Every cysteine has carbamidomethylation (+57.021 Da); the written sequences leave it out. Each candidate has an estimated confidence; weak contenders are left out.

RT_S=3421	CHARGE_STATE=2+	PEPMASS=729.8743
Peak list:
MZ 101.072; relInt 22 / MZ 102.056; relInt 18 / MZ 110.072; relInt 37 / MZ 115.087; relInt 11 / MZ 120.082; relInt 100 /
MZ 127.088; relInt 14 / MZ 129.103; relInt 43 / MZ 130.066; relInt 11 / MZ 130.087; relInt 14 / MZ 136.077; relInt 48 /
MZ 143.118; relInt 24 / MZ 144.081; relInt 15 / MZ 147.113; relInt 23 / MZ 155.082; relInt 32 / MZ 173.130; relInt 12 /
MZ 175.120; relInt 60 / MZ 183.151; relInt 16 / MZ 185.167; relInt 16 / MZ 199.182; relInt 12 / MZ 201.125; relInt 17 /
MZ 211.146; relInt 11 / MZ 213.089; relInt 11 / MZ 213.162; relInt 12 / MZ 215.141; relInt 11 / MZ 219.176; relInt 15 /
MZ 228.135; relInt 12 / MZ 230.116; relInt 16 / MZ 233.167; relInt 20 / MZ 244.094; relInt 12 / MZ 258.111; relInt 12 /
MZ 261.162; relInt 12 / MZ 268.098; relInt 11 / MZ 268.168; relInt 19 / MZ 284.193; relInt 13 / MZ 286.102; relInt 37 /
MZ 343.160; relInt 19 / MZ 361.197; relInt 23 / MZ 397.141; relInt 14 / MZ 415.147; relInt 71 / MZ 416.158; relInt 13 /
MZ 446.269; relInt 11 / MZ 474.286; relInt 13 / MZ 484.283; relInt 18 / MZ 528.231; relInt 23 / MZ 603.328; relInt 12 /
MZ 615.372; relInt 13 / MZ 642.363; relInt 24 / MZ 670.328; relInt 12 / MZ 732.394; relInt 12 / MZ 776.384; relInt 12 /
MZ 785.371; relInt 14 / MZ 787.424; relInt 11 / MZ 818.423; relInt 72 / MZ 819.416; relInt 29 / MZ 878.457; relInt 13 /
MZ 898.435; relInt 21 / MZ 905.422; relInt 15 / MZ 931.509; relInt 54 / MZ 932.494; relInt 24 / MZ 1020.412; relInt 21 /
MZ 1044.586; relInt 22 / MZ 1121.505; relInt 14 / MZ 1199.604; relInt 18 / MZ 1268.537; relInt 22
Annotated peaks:
- y1 +R, 175.120
- y2 +W, 361.197
- y3 +L, 474.286
- y4 +E, 603.328
- y6 +SQ, 818.423
- y7 +L, 931.509
- y8 +L, 1044.586
- b2 +[Formyl]-EQ, 286.102
- b3 +E, 415.147
- b4 +L, 528.231
- b3-18, 397.141
- a2, 258.111
- immonium Q, 101.072
- immonium E, 102.056
Suggested sequence: [Formyl]-EQELLSQELWR
Confidence in the match: 0.85
PTMs: formylation on the N-terminus | Molecular formula: C64H99N17O22 | Monoisotopic mass: 1457.7151 Da | Share of listed intensity explained: 32% | Bonds covered: 8 of 10 | Organism: Homo sapiens | Precursor neutral mass: 1457.734 Da

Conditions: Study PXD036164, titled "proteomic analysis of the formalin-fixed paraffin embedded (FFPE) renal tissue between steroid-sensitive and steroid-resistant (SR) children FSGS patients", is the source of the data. The biological source of the sample is Homo sapiens. Sample details: material: kidney biopsy, formalin-fixed paraffin-embedded; clinical group: focal segmental glomerulosclerosis (children). Digestion was done with trypsin. The spectra come from Q Exactive HF, and fragmentation was by HCD.